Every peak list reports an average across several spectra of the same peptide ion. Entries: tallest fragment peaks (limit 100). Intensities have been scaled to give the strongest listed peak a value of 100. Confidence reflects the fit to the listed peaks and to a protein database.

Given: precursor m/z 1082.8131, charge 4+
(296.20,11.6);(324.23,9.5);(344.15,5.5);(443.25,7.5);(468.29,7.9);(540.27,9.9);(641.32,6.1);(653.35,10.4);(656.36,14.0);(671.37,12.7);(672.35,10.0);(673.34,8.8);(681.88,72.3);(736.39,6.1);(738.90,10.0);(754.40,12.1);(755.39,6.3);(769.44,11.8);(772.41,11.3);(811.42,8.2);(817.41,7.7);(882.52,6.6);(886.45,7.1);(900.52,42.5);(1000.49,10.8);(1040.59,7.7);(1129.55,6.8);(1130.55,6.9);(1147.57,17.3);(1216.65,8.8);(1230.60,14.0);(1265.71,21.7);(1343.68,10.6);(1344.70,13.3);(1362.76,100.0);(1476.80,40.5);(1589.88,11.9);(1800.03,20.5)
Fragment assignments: 296.20 -> b3-H2O, 324.23 -> int PII, 344.15 -> int VED, 443.25 -> b4, 468.29 -> y4, 540.27 -> b5-H2O, 653.35 -> b6-H2O, 656.36 -> y6, 671.37 -> b6, 681.88 -> y13++, 738.90 -> y14++, 754.40 -> b7-H2O, 769.44 -> y7, 772.41 -> b7, 811.42 -> b8-H2O, 882.52 -> y8, 886.45 -> b9, 900.52 -> y17++, 1000.49 -> b10, 1040.59 -> y10, 1129.55 -> b11-H2O, 1130.55 -> b11-NH3, 1147.57 -> b11, 1230.60 -> b12-H2O, 1265.71 -> y12, 1343.68 -> b13-H2O, 1344.70 -> b13-H2O isotope, 1362.76 -> y13, 1476.80 -> y14, 1589.88 -> y15, 1800.03 -> y17
Sequences that fit: {"LTVEDLTGGNFTITNGGVFGSLM[+15.9949]STPIINPPQSAILGMHAIK": "90%"}
Mods: oxidation on M23
Formula: C192H311N49O60S2
Theoretical neutral mass: 4327.2232 Da
Cleavages seen: 16 of 41
Protein match: Dihydrolipoyllysine-residue succinyltransferase component of 2-oxoglutarate dehydrogenase complex (sucB, P0AFG6)
Order taken from the database: L1-E4, D5-L6, T12-T25, P26-I27, P31-Q32, S33-A34, G37-M38, H39-K42

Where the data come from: Material from Escherichia coli was analysed. For these spectra the fragmentation method was HCD.